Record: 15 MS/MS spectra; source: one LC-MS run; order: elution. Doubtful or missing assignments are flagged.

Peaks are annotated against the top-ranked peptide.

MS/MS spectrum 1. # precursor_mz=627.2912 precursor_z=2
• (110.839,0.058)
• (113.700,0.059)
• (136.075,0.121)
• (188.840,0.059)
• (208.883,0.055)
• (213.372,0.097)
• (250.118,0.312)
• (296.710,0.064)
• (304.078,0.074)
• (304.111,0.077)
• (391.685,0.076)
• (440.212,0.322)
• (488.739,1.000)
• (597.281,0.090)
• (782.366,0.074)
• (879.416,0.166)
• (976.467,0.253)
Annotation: 597.281 (y5), 782.366 (y7), 391.685 (y7++), 879.416 (y8), 440.212 (y8++), 976.467 (y9), 488.739 (y9++), 250.118 (a2), 136.075 (imm. Y)
Candidate sequences:
#1 NYPPGQHGNNR	0.90
Modified residues: none; Molecular formula: C52H76N20O17; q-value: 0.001; Neutral mass: 1252.568 Da

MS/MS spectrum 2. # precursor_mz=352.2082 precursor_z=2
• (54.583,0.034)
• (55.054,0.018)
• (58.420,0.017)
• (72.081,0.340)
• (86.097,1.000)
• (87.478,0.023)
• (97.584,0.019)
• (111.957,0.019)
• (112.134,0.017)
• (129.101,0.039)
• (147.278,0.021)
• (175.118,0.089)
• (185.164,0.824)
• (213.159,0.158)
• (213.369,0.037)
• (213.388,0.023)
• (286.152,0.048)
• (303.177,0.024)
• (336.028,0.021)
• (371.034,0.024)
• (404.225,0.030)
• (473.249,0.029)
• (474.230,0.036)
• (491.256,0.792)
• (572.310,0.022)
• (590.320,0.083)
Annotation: 175.118 (y1), 491.256 (y5), 213.159 (b2), 473.249 (y5-H2O), 474.230 (y5-NH3), 185.164 (a2), 72.081 (imm. V), 86.097 (imm. L/I)
Candidate sequences:
#1 VLASSAR	0.45
Neutral mass: 702.402 Da

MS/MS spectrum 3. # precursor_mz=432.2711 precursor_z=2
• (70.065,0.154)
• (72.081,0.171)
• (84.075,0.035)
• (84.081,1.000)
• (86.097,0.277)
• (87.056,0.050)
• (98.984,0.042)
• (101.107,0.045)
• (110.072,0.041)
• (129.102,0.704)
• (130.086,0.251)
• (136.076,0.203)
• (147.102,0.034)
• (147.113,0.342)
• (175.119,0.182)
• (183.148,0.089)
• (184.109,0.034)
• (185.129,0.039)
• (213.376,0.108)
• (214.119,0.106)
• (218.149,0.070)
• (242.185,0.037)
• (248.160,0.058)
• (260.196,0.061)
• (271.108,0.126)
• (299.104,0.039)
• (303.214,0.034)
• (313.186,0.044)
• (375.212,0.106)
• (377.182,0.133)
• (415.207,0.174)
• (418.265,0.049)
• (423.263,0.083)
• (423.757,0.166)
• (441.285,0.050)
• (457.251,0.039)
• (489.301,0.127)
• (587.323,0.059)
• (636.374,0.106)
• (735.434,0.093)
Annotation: 147.113 (y1), 260.196 (y2), 423.263 (y3), 636.374 (y5), 735.434 (y6), 441.285 (b4), 129.102 (y1-H2O), 130.086 (y1-NH3), 242.185 (y2-H2O), 587.323 (b5-NH3), 101.107 (a1), 423.757 (precursor-NH3++), 313.186 (int. VNV), 377.182 (int. NVY), 72.081 (imm. V), 84.081 (imm. K-NH3), 86.097 (imm. L/I), 87.056 (imm. N), 136.076 (imm. Y)
Candidate sequences:
#1 KVNVYLK	0.98
Modified residues: none; Molecular formula: C41H70N10O10; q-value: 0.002; Neutral mass: 862.528 Da

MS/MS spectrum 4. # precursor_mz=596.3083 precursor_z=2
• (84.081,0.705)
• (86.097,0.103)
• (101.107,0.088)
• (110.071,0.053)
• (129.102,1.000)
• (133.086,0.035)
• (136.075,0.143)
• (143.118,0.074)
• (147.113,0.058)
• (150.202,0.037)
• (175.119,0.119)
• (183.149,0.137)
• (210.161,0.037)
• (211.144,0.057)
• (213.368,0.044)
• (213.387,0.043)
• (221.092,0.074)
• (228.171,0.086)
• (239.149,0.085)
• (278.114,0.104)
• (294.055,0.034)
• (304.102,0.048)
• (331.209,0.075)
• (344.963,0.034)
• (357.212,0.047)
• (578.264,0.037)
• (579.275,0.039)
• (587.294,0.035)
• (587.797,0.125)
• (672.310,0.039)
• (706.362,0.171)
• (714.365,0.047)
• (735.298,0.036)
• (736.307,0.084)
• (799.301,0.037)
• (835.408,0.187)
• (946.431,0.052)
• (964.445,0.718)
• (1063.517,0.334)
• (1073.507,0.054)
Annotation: 175.119 (y1), 331.209 (y3), 706.362 (y6), 835.408 (y7), 964.445 (y8), 1063.517 (y9), 228.171 (b2), 357.212 (b3), 946.431 (y8-H2O), 210.161 (b2-H2O), 211.144 (b2-NH3), 101.107 (a1), 587.797 (precursor-NH3++), 84.081 (imm. K-NH3)
Candidate sequences:
#1 KVEENNFGVR	0.99
Modified residues: none; Molecular formula: C51H82N16O17; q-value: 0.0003; Neutral mass: 1190.602 Da

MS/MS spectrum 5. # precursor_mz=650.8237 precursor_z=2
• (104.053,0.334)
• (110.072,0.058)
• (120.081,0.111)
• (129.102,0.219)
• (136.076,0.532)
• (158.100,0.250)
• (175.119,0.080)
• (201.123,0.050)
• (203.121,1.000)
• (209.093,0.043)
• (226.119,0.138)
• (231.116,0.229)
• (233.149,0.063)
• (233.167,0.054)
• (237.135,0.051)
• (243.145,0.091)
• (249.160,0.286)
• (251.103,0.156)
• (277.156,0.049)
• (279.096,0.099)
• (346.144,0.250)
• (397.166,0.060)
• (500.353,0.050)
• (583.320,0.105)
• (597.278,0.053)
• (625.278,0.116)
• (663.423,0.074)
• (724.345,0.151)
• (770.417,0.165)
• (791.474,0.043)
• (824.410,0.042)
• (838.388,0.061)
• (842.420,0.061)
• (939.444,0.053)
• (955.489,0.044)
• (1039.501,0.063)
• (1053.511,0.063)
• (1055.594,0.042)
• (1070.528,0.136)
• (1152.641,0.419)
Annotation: 233.149 (y2), 583.320 (y5), 842.420 (y7), 1070.528 (y9), 231.116 (b2), 346.144 (b3), 824.410 (y7-H2O), 1053.511 (y9-NH3), 203.121 (a2), 237.135 (int. HV), 397.166 (int. MQH), 104.053 (imm. M), 110.072 (imm. H)
Candidate sequences:
#1 MVDLMQHVNTL	0.99
Modified residues: none; Molecular formula: C55H93N15O17S2; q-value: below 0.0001; Neutral mass: 1299.633 Da
Likely also present: IYDYNKPYTQYLVLR, charge 3, m/z 650.34; its peaks: 175.119 (y1), 277.156 (b2), 500.353 (y4), 663.423 (y5), 791.474 (y6), 1055.594 (y8), 1152.641 (y9)

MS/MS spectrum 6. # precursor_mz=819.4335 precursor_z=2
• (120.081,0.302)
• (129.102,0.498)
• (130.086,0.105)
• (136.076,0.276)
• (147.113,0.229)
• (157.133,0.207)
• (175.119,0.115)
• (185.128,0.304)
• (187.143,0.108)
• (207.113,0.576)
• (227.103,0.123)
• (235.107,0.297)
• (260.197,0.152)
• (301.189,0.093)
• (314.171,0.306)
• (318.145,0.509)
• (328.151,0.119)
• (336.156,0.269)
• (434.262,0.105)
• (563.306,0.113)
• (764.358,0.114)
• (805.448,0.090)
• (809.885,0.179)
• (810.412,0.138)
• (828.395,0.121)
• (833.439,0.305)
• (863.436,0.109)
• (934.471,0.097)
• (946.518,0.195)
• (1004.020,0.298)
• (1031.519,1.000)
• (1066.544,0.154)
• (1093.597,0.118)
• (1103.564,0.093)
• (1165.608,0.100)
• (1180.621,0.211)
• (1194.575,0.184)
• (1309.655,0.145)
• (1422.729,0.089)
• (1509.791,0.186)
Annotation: 147.113 (y1), 260.197 (y2), 434.262 (y4), 563.306 (y5), 833.439 (y8), 946.518 (y9), 1093.597 (y10), 1180.621 (y11), 1309.655 (y12), 1509.791 (y14), 805.448 (b7), 129.102 (y1-H2O), 130.086 (y1-NH3), 120.081 (imm. F)
Candidate sequences:
#1 KSLESFLGNVESSLK	0.90
Modified residues: none; Molecular formula: C72H120N18O25; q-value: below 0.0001; Neutral mass: 1636.852 Da
Likely also present: ALEMYPAVNSMIDGK, charge 2, m/z 819.90; its peaks: 185.128 (b2), 314.171 (b3), 764.358 (y7), 863.436 (y8), 934.471 (y9), 1031.519 (y10)

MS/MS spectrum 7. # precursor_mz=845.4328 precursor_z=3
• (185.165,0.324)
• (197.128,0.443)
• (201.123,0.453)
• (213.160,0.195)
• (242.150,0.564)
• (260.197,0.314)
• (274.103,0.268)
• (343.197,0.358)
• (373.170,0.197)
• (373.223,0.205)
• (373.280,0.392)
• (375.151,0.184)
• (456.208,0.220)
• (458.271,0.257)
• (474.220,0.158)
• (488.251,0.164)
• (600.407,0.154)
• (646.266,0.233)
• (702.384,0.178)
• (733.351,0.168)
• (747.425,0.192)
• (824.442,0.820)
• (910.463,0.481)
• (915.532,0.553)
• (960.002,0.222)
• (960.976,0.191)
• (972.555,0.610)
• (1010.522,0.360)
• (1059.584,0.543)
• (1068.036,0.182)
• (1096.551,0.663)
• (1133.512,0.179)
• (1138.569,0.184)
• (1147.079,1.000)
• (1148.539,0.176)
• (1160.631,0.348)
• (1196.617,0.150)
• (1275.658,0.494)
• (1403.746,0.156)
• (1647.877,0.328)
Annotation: 260.197 (y2), 373.280 (y3), 600.407 (y5), 915.532 (y8), 458.271 (y8++), 972.555 (y9), 1059.584 (y10), 1160.631 (y11), 1275.658 (y12), 1403.746 (y13), 702.384 (y13++), 1647.877 (y15), 824.442 (y15++), 910.463 (y17++), 960.002 (y18++), 1010.522 (y19++), 1068.036 (y20++), 1096.551 (y21++), 1147.079 (y22++), 1196.617 (y23++), 242.150 (b3), 343.197 (b4), 1138.569 (y22-NH3++), 201.123 (int. VT), 274.103 (int. TGD), 373.170 (int. VTGD), 373.223 (int. PFK), 375.151 (int. TGDT), 488.251 (int. DPFK)
Candidate sequences:
#1 AAVTGDTVGDPFKDTSGPSMNILIK	0.99
Modified residues: none; Molecular formula: C110H180N28O38S; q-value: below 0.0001; Neutral mass: 2533.277 Da

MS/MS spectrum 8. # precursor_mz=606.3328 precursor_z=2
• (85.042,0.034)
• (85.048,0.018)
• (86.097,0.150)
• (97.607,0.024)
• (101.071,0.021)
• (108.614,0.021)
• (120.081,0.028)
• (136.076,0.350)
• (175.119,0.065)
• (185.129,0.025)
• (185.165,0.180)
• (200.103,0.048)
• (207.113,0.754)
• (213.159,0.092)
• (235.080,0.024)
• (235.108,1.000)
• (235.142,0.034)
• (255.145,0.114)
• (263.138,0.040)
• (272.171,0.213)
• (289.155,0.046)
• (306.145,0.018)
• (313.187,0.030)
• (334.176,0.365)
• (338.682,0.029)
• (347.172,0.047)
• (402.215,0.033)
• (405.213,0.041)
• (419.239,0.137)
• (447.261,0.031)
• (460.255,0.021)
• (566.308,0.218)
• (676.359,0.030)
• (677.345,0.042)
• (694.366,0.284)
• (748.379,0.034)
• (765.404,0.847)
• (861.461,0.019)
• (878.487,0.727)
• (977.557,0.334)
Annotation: 175.119 (y1), 272.171 (y2), 419.239 (y3), 566.308 (y4), 694.366 (y5), 765.404 (y6), 878.487 (y7), 977.557 (y8), 235.108 (b2), 334.176 (b3), 447.261 (b4), 255.145 (y2-NH3), 402.215 (y3-NH3), 677.345 (y5-NH3), 748.379 (y6-NH3), 861.461 (y7-NH3), 207.113 (a2), 185.129 (int. IA), 185.165 (int. VI-CO), 200.103 (int. AQ), 213.159 (int. VI), 235.142 (int. YV-CO), 263.138 (int. YV), 313.187 (int. IAQ), 347.172 (int. AQF), 460.255 (int. IAQF), 86.097 (imm. L/I), 101.071 (imm. Q), 120.081 (imm. F), 136.076 (imm. Y)
Candidate sequences:
#1 AYVIAQFFPR	0.99
Modified residues: none; Molecular formula: C60H86N14O13; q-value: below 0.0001; Neutral mass: 1210.651 Da

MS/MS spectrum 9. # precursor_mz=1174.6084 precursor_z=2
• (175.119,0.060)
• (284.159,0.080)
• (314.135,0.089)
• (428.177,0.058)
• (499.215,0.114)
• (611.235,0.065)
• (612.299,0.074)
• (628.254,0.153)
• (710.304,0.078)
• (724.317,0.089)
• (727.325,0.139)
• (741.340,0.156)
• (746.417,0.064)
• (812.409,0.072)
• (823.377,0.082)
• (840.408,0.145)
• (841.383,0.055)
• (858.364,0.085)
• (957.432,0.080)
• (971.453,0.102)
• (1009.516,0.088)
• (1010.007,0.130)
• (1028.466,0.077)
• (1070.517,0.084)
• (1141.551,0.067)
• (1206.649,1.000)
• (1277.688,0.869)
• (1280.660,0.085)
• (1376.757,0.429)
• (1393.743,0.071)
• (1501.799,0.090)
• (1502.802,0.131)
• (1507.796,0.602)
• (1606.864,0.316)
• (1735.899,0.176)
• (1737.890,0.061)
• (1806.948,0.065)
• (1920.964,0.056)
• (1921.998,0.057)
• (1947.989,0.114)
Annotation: 175.119 (y1), 746.417 (y7), 1206.649 (y11), 1277.688 (y12), 1376.757 (y13), 1507.796 (y14), 1606.864 (y15), 1735.899 (y16), 1806.948 (y17), 1920.964 (y18), 612.299 (b6), 741.340 (b7), 840.408 (b8), 971.453 (b9), 1070.517 (b10), 1141.551 (b11), 724.317 (b7-NH3), 823.377 (b8-NH3), 314.135 (int. PDT), 428.177 (int. PDTN), 499.215 (int. PDTNA), 628.254 (int. PDTNAE)
Candidate sequences:
#1 LPDTNAEVMVAPTYVNLSSAVR as its M+1 isotope	0.90
Modified residues: none; Molecular formula: C102H167N27O34S; Neutral mass: 2347.202 Da (M+1 peak)

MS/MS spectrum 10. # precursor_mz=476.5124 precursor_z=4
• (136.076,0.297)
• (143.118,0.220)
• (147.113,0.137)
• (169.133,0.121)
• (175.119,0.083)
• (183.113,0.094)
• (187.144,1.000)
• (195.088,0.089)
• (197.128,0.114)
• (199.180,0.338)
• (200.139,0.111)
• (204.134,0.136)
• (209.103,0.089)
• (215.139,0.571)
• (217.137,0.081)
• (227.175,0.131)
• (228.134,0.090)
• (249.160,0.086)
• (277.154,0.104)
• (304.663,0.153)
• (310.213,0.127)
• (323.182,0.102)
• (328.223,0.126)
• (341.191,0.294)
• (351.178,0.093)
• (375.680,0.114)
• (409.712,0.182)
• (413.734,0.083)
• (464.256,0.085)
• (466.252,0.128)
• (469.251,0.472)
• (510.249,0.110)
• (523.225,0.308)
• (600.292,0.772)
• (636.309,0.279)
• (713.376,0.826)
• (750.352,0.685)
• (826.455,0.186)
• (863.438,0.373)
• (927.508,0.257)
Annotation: 147.113 (y1), 204.134 (y2), 341.191 (y3), 469.251 (y5), 600.292 (y6), 713.376 (y7), 826.455 (y8), 413.734 (y8++), 927.508 (y9), 464.256 (y9++), 351.178 (b4), 523.225 (b6), 636.309 (b7), 750.352 (b8), 375.680 (b8++), 863.438 (b9), 323.182 (y3-H2O), 187.144 (int. IT-CO), 195.088 (int. HG), 197.128 (int. IT-H2O), 199.180 (int. LI-CO), 200.139 (int. IN-CO), 209.103 (int. AH), 215.139 (int. IT), 227.175 (int. LI), 228.134 (int. IN), 310.213 (int. LIT-H2O), 328.223 (int. LIT)
Candidate sequences:
#1 AAAHGDINLITLLMGAHGK	0.99
Modified residues: none; Molecular formula: C83H139N25O24S; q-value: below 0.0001; Neutral mass: 1902.020 Da

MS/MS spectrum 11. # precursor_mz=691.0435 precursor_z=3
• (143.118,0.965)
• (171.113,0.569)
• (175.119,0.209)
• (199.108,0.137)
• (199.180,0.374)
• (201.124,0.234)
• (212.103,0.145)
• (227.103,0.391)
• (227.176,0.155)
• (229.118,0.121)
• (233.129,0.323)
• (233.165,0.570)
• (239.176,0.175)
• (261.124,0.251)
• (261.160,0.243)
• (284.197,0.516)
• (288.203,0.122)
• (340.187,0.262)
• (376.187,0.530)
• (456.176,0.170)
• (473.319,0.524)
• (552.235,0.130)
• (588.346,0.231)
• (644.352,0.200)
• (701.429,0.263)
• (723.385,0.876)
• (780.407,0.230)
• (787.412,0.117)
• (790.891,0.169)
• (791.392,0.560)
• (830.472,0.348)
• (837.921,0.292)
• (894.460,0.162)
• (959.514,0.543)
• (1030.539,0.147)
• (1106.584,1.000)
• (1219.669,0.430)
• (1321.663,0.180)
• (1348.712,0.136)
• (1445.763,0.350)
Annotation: 175.119 (y1), 288.203 (y2), 473.319 (y4), 588.346 (y5), 701.429 (y6), 830.472 (y7), 959.514 (y8), 1106.584 (y9), 1219.669 (y10), 1348.712 (y11), 1445.763 (y12), 723.385 (y12++), 780.407 (y13++), 837.921 (y14++), 894.460 (y15++), 171.113 (b2), 284.197 (b3), 143.118 (a2), 199.108 (int. PE-CO), 199.180 (int. IL-CO), 201.124 (int. LD-CO), 212.103 (int. NP), 227.103 (int. PE), 227.176 (int. IL), 229.118 (int. LD), 233.165 (int. LF-CO), 261.160 (int. LF), 340.187 (int. PEL), 456.176 (int. DNPE)
Candidate sequences:
#1 GILLDNPELFEELDGKIR	0.99
Modified residues: none; Molecular formula: C93H151N23O30; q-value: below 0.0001; Neutral mass: 2070.109 Da

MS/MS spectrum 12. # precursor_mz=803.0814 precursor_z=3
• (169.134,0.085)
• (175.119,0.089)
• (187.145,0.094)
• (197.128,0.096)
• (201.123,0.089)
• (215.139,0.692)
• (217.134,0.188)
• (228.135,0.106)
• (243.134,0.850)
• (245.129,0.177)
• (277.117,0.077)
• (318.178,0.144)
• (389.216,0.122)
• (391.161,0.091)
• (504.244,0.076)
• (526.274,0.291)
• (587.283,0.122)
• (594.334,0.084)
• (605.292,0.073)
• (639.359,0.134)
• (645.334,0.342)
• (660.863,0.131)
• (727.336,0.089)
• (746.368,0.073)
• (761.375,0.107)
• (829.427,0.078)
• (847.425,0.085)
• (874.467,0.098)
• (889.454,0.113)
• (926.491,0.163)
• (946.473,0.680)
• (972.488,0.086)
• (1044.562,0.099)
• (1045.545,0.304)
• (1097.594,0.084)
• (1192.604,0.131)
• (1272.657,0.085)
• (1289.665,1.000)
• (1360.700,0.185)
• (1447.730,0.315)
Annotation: 318.178 (y3), 389.216 (y4), 526.274 (y5), 639.359 (y6), 889.454 (y8), 946.473 (y9), 1045.545 (y10), 1192.604 (y11), 1289.665 (y12), 645.334 (y12++), 1360.700 (y13), 1447.730 (y14), 243.134 (b2), 746.368 (b7), 847.425 (b8), 215.139 (a2), 201.123 (int. LS), 217.134 (int. PF-CO), 228.135 (int. IGG), 245.129 (int. PF), 277.117 (int. FE), 391.161 (int. GGFE)
Candidate sequences:
#1 IEIGGFETLSAPFVGSYIHAGNK	0.99
Modified residues: none; Molecular formula: C111H167N27O33; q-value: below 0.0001; Neutral mass: 2406.222 Da

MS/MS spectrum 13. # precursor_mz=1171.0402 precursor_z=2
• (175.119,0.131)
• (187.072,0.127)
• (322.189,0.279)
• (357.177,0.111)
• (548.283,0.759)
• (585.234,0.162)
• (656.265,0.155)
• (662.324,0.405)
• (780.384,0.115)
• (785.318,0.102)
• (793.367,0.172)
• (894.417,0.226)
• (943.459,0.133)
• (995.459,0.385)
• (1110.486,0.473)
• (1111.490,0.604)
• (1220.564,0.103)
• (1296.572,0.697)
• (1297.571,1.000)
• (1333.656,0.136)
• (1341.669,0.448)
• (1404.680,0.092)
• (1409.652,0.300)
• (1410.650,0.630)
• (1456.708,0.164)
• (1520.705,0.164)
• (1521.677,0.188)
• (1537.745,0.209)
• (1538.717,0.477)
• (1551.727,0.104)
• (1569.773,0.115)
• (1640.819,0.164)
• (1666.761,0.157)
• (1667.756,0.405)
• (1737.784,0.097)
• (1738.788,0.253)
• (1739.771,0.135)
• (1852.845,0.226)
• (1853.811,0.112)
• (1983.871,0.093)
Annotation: 780.384 (y8), 943.459 (y9), 1220.564 (y11), 1333.656 (y12), 1404.680 (y13), 1551.727 (y14)
Candidate sequences:
#1 VNNEGFEFALNYYGGSVEGFK	0.90
Modified residues: none; Molecular formula: C108H149N25O34; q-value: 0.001; Neutral mass: 2340.066 Da
Likely also present: GLGEMNAEQLWDTTMNPEFR, charge 2, m/z 1170.03; its peaks: 175.119 (y1), 322.189 (y2), 357.177 (b4), 548.283 (y4), 662.324 (y5), 793.367 (y6), 894.417 (y7), 995.459 (y8), 1110.486 (y9), 1296.572 (y10), 1409.652 (y11), 1666.761 (y13), 1737.784 (y14)

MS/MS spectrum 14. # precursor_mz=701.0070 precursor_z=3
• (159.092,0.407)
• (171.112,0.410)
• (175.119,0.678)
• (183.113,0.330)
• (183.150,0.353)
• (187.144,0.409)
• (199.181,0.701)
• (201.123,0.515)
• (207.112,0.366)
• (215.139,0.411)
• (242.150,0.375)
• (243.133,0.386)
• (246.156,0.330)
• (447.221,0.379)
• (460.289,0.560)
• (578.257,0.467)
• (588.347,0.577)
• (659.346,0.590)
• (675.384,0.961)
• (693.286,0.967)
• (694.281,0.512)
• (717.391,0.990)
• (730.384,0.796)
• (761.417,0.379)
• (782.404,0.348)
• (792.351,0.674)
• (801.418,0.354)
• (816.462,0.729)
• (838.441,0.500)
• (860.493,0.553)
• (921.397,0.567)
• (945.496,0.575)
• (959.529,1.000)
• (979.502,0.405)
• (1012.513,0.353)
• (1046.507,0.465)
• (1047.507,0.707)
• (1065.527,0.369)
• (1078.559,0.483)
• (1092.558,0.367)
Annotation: 175.119 (y1), 460.289 (y4), 675.384 (y7), 838.441 (y8), 693.286 (b6), 159.092 (imm. W)
Candidate sequences:
#1 FGEMEVWALEAYGASATLR	0.90
Modified residues: none; Molecular formula: C95H141N23O29S; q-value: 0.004; Neutral mass: 2099.999 Da
Likely also present: KVSFADLVVLAGTAAVENAAR, charge 3, m/z 701.39; its peaks: 246.156 (y2), 659.346 (y6), 730.384 (y7), 761.417 (b7), 801.418 (y8), 860.493 (b8)

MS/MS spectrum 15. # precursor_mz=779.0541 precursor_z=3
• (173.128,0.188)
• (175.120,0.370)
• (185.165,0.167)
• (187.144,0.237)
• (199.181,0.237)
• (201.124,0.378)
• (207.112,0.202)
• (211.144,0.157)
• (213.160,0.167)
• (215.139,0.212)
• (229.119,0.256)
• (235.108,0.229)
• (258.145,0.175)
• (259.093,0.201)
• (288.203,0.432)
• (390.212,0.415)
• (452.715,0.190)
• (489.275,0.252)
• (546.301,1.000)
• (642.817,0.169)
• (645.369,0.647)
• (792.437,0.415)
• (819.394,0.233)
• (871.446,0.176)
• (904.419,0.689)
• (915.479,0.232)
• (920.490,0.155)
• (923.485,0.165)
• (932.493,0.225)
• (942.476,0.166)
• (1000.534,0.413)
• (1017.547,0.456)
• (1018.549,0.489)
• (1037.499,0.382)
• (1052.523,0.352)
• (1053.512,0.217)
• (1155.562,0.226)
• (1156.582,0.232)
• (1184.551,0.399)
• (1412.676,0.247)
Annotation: 175.120 (y1), 390.212 (y4), 489.275 (y5), 546.301 (y6), 645.369 (y7), 792.437 (y8), 923.485 (y9), 1052.523 (y10), 1037.499 (b10), 1412.676 (b13), 258.145 (int. LSG)
Candidate sequences:
#1 VPFFSLSGSDFVEMFVGVGASR	0.90
Modified residues: none; Molecular formula: C108H159N25O31S; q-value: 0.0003; Neutral mass: 2334.140 Da

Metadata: The biological source of the sample is Maribacter sp. MAR_2009_72. The sample: strain: MAR_2009_72 (DSM 29384); material: cells; medium: HaHa_100V with 0.3 g/L casamino acids; treatment: galactose; dose: 2 g/L; time: harvest at OD600 0.25. Peptides were generated by digestion with trypsin. Fragmentation: HCD; instrument: Q Exactive HF.